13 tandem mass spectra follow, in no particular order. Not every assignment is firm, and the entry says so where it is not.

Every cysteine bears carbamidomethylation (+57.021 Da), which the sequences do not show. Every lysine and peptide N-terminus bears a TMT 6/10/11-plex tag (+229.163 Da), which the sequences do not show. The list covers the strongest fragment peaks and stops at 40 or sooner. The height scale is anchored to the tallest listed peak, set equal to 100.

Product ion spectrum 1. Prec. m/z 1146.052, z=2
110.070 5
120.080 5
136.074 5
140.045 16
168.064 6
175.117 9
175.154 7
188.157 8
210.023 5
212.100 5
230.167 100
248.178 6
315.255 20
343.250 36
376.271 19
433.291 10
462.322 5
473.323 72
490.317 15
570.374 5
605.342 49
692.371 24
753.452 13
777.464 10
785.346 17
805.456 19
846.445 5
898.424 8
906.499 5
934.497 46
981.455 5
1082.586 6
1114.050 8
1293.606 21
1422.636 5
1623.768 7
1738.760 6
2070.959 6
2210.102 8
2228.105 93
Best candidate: none found

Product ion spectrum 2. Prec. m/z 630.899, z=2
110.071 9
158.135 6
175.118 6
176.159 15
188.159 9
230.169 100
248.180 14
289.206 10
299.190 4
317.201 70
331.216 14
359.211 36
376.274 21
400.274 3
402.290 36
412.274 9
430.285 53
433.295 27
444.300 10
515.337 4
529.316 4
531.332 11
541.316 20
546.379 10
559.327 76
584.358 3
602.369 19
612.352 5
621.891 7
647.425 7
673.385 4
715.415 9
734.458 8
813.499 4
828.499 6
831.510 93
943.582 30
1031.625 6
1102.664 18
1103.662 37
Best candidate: SIPSTIGK
ID confidence: 0.98
Chemical formula: C51[13C]8H103N11[15N]2O16 | Cleavages seen: 7 of 7 | Species: Nematostella vectensis
Labelled peaks: tag ion 230.169, y6 831.510, b1 317.201, b2 430.285, a2 402.290, y2 433.295, y1 376.274, y3 546.379, a1 289.206, b5 715.415, b2-H2O 412.274, y5 734.458, parent-H2O^2 621.891, y4 647.425, b6 828.499, y6-H2O 813.499

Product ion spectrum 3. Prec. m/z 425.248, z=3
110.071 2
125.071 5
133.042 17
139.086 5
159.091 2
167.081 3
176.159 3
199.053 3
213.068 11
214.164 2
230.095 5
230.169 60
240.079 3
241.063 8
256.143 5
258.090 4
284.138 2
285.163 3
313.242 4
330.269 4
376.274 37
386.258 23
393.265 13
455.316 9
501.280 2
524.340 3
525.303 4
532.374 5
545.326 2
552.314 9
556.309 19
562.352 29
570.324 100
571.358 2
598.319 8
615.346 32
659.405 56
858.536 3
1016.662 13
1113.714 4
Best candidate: no peptide assigned

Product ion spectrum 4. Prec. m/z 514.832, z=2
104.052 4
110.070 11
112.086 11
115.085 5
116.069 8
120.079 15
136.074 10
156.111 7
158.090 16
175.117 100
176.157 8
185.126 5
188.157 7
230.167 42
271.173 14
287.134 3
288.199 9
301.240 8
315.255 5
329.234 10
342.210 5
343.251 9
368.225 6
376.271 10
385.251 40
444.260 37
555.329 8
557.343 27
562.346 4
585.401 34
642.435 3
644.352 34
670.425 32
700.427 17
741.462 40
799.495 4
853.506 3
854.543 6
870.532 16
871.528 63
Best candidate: VDILALR
ID confidence: 0.90
Chemical formula: C44[13C]4H86N11[15N]O12 | Cleavages seen: 6 of 6 | Species: Nematostella vectensis
Labelled peaks: y1 175.117, tag ion 230.167, b5 741.462, b2 444.260, y5 585.401, b4 670.425, b3 557.343, y6 700.427, y1-NH3 158.090, y2-NH3 271.173, imm(R-NH3) 112.086, b1 329.234, y2 288.199, a1 301.240, b6 854.543, int LA 185.126, y3-NH3 342.210, a4 642.435

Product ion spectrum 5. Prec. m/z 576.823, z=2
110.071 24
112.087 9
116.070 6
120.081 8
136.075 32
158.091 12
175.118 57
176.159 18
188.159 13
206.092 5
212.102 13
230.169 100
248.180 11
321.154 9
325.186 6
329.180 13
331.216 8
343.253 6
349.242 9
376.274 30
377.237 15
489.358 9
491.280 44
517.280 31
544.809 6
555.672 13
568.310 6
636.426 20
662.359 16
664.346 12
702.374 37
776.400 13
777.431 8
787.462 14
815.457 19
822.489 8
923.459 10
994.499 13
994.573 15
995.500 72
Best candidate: FNPNLYR
ID confidence: 0.85
Next best: anything else (prob. 0.15)
Chemical formula: C51[13C]4H82N13[15N]O13 | Cleavages seen: 5 of 6 | Species: Nematostella vectensis
Labelled peaks: tag ion 230.169, y1 175.118, b2 491.280, b4 702.374, imm(Y) 136.075, b5 815.457, y5 662.359, b1 377.237, a5 787.462, y6 776.400, y1-NH3 158.091, y2-NH3 321.154, imm(R-NH3) 112.087, a1 349.242, imm(F) 120.081, int PNL 325.186, parent-NH3^2 568.310

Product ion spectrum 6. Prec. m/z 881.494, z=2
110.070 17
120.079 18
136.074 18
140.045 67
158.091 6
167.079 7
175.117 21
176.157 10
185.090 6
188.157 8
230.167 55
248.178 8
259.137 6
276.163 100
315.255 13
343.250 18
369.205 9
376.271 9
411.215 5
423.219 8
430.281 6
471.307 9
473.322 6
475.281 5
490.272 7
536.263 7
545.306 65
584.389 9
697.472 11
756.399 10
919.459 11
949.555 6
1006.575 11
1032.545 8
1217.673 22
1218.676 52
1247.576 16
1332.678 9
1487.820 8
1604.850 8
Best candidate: LSDPNYLLLLDTR
ID confidence: 0.95
Chemical formula: C77[13C]4H133N18[15N]O24 | Cleavages seen: 8 of 12 | Species: Nematostella vectensis
Labelled peaks: y2 276.163, b3 545.306, tag ion 230.167, y10 1217.673, y1 175.117, imm(Y) 136.074, b1 343.250, a1 315.255, y8 1006.575, b6 919.459, b5 756.399, b7 1032.545, y2-NH3 259.137, y1-NH3 158.091, b2 430.281

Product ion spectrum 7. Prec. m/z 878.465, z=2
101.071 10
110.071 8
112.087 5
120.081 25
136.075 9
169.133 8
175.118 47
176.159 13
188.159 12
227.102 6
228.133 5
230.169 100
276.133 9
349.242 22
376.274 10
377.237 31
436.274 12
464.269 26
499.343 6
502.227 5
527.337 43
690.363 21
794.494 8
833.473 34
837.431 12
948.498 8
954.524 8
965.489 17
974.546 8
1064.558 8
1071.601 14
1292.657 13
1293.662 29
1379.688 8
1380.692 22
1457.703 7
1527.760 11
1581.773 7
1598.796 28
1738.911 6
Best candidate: FSPEFQVQFLER
ID confidence: 0.95
Chemical formula: C80[13C]4H123N18[15N]O22 | Cleavages seen: 7 of 11 | Species: Nematostella vectensis
Labelled peaks: tag ion 230.169, y1 175.118, b1 377.237, b2 464.269, imm(F) 120.081, a1 349.242, b4 690.363, b6 965.489, y10 1292.657, b5 837.431, a2 436.274, imm(Q) 101.071, y11 1379.688, b7 1064.558, int PEFQ 502.227, imm(R-NH3) 112.087

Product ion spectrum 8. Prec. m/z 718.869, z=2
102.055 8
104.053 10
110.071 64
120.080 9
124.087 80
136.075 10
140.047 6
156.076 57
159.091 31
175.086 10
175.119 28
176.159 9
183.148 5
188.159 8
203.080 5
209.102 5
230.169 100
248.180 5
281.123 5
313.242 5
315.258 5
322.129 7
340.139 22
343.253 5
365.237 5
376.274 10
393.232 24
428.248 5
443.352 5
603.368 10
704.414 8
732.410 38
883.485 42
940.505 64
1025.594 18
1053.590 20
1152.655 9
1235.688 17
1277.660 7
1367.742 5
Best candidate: unidentified

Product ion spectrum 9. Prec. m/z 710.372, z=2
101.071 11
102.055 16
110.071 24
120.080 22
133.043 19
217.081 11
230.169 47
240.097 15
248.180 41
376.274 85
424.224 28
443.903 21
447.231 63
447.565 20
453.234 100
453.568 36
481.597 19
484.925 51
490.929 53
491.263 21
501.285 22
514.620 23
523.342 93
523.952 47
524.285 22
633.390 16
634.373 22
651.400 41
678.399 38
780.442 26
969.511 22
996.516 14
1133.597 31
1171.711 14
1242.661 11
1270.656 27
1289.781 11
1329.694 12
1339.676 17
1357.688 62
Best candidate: no reliable match

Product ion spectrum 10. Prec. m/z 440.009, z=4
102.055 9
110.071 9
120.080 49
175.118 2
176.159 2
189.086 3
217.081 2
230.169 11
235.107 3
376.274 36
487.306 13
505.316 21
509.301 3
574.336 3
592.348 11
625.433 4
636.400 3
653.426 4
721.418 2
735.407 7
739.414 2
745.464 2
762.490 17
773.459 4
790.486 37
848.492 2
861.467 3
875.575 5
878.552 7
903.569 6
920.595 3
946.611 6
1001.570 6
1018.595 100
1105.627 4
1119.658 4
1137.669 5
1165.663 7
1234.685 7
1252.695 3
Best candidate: GRPIHLDFSEK
ID confidence: 0.98
Chemical formula: C74[13C]8H131N19[15N]2O21 | Cleavages seen: 7 of 10 | Species: Nematostella vectensis
Labelled peaks: b7 1018.595, imm(F) 120.080, b5 790.486, y1 376.274, y2 505.316, a5 762.490, y2-H2O 487.306, y3 592.348, tag ion 230.169, imm(H) 110.071, imm(E) 102.055, b9-H2O 1234.685, b8 1165.663, b6 903.569, b7-NH3 1001.570, a6 875.575, a8 1137.669, a4 625.433, b5-NH3 773.459, b4 653.426, int FS 235.107, int SE-CO 189.086, y3-H2O 574.336, b4-NH3 636.400, b9 1252.695, y4 739.414, int SE 217.081

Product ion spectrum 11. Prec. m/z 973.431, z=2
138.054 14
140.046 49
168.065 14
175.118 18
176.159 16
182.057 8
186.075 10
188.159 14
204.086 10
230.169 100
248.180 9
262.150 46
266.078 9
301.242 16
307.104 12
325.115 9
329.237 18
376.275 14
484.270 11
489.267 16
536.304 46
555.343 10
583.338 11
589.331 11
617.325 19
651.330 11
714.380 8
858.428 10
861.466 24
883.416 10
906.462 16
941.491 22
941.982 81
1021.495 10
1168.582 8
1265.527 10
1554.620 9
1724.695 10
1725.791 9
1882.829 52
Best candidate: VCQPGWTGFM(ox)CDSR
ID confidence: 0.85
Next best: anything else (prob. 0.15)
Chemical formula: C79[13C]4H125N22[15N]O25S3 | Cleavages seen: 6 of 13 | Species: Nematostella vectensis
Labelled peaks: tag ion 230.169, y2 262.150, b3 617.325, b1 329.237, y1 175.118, a1 301.242, b2 489.267, a3 589.331, y11-CH4SO 1265.527, b4 714.380

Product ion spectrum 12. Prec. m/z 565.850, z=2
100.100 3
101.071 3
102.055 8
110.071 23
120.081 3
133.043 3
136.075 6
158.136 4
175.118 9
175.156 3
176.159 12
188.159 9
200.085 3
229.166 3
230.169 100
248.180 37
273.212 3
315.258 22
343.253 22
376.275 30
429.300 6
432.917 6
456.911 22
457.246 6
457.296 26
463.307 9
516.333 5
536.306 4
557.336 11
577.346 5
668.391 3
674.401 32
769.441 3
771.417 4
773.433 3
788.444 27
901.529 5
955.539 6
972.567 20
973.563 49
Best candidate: LGGPGSGK
ID confidence: 0.45
Next best: LGGPGGSK (prob. 0.05); anything else (prob. 0.50)
The peaks leave doubt about the order of one residue pair.
Labelled peaks (top candidate): tag ion 230.169, y5 674.401, y1 376.275, y7 788.444, b3 457.296, b1 343.253, a1 315.258, parent-NH3^2 557.336, a3 429.300, y4 577.346, y7-NH3 771.417

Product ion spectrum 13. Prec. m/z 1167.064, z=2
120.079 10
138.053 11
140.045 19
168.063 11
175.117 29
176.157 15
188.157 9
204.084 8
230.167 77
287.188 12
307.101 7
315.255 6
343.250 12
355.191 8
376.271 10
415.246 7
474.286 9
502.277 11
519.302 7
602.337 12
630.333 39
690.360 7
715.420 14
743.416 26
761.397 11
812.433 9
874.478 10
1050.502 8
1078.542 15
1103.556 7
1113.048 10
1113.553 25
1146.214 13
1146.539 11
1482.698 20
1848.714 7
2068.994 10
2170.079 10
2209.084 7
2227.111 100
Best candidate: no reliable match

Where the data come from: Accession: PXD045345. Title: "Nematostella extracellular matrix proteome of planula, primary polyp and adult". The sample comes from Nematostella vectensis. The proteins had been digested by trypsin. Spectra from Q Exactive.